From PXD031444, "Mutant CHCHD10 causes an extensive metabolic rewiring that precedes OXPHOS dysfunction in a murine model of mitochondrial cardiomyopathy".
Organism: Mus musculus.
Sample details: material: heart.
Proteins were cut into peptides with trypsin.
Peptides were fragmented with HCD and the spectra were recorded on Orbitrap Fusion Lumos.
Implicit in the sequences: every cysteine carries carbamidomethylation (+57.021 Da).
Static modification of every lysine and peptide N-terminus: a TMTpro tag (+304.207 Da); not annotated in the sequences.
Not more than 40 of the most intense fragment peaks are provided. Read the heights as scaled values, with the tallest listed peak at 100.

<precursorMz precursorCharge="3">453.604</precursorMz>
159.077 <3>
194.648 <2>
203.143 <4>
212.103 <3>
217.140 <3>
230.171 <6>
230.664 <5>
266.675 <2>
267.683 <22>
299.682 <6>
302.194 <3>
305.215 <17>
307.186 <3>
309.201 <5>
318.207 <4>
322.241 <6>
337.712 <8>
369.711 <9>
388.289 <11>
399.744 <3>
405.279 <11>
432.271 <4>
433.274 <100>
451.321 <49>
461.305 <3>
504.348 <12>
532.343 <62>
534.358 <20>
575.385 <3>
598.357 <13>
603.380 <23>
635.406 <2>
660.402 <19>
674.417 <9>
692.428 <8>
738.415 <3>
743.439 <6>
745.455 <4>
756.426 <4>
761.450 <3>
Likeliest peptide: QVAGTM[+15.9949]K (99%)
PTMs: oxidation on M6
Molecular formula: C46[13C]14H105N11[15N]4O17S
Explained intensity: 82%
Taxon: Mus musculus
Order not shown by the fragments: none
Peak annotations: 159.077 (internal-GT) | 267.683 (y(2)-CH4SO(2+)) | 299.682 (y(2)(2+)) | 305.215 (cleaved tag) | 369.711 (y(4)-H2O(2+)) | 405.279 (a(1)) | 432.271 (p-CH4SO(3+)) | 433.274 (b(1)) | 451.321 (y(1)) | 504.348 (a(2)) | 532.343 (b(2)) | 534.358 (y(2)-CH4SO) | 575.385 (a(3)) | 598.357 (y(2)) | 603.380 (b(3)) | 635.406 (y(3)-CH4SO) | 660.402 (b(4)) | 692.428 (y(4)-CH4SO) | 738.415 (y(4)-H2O) | 743.439 (b(5)-H2O) | 756.426 (y(4)) | 761.450 (b(5))